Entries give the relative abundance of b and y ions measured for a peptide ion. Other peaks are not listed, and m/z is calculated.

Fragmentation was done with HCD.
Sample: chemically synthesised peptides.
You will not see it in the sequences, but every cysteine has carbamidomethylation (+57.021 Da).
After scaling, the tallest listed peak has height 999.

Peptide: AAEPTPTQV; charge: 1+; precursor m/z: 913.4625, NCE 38
[118.086, 20] y1+ | [143.081, 360] b2+ | [246.145, 659] y2+ | [272.124, 150] b3+ | [347.193, 340] y3+
[369.177, 50] b4+ | [444.245, 999] y4+ | [470.225, 40] b5+ | [545.293, 120] y5+ | [642.346, 70] y6+

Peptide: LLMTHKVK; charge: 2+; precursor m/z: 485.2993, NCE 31
[147.113, 180] y1+ | [227.175, 480] b2+ | [246.181, 70] y2+ | [256.171, 20] y4++ | [306.695, 30] y5++
[358.216, 20] b3+ | [372.215, 240] y6++ | [374.276, 120] y3+ | [428.757, 340] y7++ | [511.335, 190] y4+
[596.323, 20] b5+ | [612.383, 380] y5+ | [724.417, 50] b6+ | [743.423, 999] y6+ | [823.486, 70] b7+
[856.507, 250] y7+

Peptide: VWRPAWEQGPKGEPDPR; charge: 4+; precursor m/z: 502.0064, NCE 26
[175.119, 40] y1+ | [242.629, 20] y4++ | [272.172, 999] y2+ | [286.155, 30] b2+ | [398.716, 40] b6++
[442.256, 40] b3+ | [463.238, 70] b7++ | [476.746, 10] y9++ | [484.251, 20] y4+ | [507.925, 10] b13+++
[527.267, 30] b8++ | [540.775, 20] y10++ | [555.778, 20] b9++ | [573.957, 40] y15+++ | [578.618, 30] b15+++
[605.297, 20] y11++ | [610.346, 60] b5+ | [635.983, 150] y16+++ | [761.383, 300] b13++ | [796.425, 50] b6+
[925.468, 40] b7+

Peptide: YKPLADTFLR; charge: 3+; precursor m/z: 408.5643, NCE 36
[175.119, 899] y1+ | [218.139, 30] y3++ | [288.203, 979] y2+ | [292.166, 110] b2+ | [418.237, 110] y7++
[435.271, 999] y3+ | [466.764, 10] y8++ | [536.319, 819] y4+ | [651.346, 400] y5+ | [688.366, 20] b6+
[722.383, 180] y6+ | [835.467, 100] y7+ | [932.520, 80] y8+

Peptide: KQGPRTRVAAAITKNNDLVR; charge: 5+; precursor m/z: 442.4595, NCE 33
[175.119, 824] y1+ | [257.161, 105] b2+ | [274.187, 596] y2+ | [365.696, 35] y6++ | [379.560, 53] b11+++
[387.271, 999] y3+ | [417.254, 35] b12+++ | [429.246, 35] y12+++ | [429.743, 140] y7++ | [450.937, 70] b13+++
[480.267, 175] y8++ | [497.799, 35] b9++ | [502.298, 649] y4+ | [514.302, 35] y14+++ | [531.650, 35] b15+++
[533.317, 53] b10++ | [536.809, 35] y9++ | [547.985, 701] y15+++ | [568.836, 316] b11++ | [572.328, 53] y10++
[607.846, 35] y11++ | [608.006, 35] b17+++ | [616.341, 684] y5+ | [625.378, 175] b12++ | [668.384, 53] b6+
[675.902, 263] b13++ | [730.384, 351] y6+ | [739.949, 18] b14++ | [858.479, 35] y7+

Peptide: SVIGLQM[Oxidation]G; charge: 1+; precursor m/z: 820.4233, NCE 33
[187.108, 494] b2+ | [223.075, 831] y2+ | [300.192, 242] b3+ | [351.133, 999] y3+ | [357.213, 915] b4+
[464.217, 179] y4+ | [470.297, 294] b5+ | [521.239, 231] y5+ | [598.356, 84] b6+ | [634.323, 368] y6+
[745.391, 42] b7+

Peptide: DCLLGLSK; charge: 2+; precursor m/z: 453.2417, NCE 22
[147.113, 30] y1+ | [234.145, 130] y2+ | [276.065, 629] b2+ | [347.229, 30] y3+ | [389.149, 260] b3+
[395.728, 120] y7++ | [404.250, 460] y4+ | [502.233, 60] b4+ | [517.334, 649] y5+ | [559.254, 30] b5+
[630.419, 999] y6+ | [672.339, 30] b6+ | [790.449, 10] y7+

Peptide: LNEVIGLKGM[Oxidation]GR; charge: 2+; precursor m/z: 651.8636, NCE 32
[175.119, 51] y1+ | [228.134, 587] b2+ | [232.140, 41] y2+ | [357.177, 999] b3+ | [367.703, 82] y7++
[379.176, 21] y3+ | [424.245, 196] y8++ | [436.197, 268] y4+ | [456.245, 422] b4+ | [473.779, 175] y9++
[538.300, 196] y10++ | [564.292, 237] y5+ | [569.329, 51] b5+ | [595.322, 227] y11++ | [626.351, 62] b6+
[677.376, 103] y6+ | [734.398, 865] y7+ | [847.482, 618] y8+ | [946.550, 227] y9+ | [1075.593, 113] y10+
[1189.636, 21] y11+

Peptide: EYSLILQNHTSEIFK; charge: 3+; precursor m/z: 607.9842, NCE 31
[147.113, 160] y1+ | [293.113, 80] b2+ | [294.181, 250] y2+ | [380.145, 30] b3+ | [407.265, 60] y3+
[431.227, 40] y7++ | [488.248, 110] y8++ | [552.278, 160] y9++ | [600.306, 90] b10++ | [608.820, 999] y10++
[623.340, 70] y5+ | [665.362, 739] y11++ | [721.904, 160] y12++ | [724.388, 150] y6+ | [765.420, 330] y13++
[846.951, 10] y14++ | [847.456, 10] b7+ | [861.446, 140] y7+ | [975.489, 250] y8+ | [1103.548, 110] y9+
[1216.632, 90] y10+